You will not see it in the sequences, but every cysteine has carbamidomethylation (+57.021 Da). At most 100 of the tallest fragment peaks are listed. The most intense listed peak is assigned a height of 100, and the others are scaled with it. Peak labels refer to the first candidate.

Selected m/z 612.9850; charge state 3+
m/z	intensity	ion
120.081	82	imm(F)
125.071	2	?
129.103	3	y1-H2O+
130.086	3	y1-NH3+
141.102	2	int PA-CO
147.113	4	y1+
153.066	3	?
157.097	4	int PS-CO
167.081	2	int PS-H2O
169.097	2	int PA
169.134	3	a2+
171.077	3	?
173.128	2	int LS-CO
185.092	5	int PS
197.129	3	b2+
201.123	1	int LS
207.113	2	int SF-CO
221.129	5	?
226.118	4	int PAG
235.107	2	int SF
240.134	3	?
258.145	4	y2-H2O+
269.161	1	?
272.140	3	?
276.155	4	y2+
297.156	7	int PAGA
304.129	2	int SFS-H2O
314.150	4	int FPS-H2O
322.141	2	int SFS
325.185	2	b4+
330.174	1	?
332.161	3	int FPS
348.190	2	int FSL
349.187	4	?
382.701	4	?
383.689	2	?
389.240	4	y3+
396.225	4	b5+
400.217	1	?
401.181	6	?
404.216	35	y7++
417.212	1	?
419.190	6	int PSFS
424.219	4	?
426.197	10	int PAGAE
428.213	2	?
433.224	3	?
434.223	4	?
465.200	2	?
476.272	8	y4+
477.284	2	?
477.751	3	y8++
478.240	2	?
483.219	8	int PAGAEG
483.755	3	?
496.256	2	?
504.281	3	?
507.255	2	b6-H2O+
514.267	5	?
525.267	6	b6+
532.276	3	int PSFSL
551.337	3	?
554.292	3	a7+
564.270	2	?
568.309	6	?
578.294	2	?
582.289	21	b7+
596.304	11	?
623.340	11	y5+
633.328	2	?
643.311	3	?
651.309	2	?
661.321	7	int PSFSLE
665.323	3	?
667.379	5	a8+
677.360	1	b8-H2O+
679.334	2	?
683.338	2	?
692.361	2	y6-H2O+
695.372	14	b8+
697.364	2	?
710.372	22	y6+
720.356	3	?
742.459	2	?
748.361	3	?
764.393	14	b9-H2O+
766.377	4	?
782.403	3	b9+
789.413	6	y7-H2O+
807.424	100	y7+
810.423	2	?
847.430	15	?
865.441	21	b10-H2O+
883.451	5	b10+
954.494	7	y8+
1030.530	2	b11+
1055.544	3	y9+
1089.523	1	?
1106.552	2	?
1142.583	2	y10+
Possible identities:
* VPAGAEGLSTFPSFSLEK (98%)
PTMs: none
Formula: C84H129N19O27
Error: +1.4 ppm
Explained intensity: 78%
Bonds covered: 15 of 17
Source protein: 1-acylglycerol-3-phosphate O-acyltransferase PNPLA3 (PNPLA3, Q9NST1)
Position in protein: 462-479
Organism: Homo sapiens
Precursor neutral mass: 1835.933 Da

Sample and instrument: Sample organism: Homo sapiens. Digestion of the proteins employed trypsin. These are HCD spectra.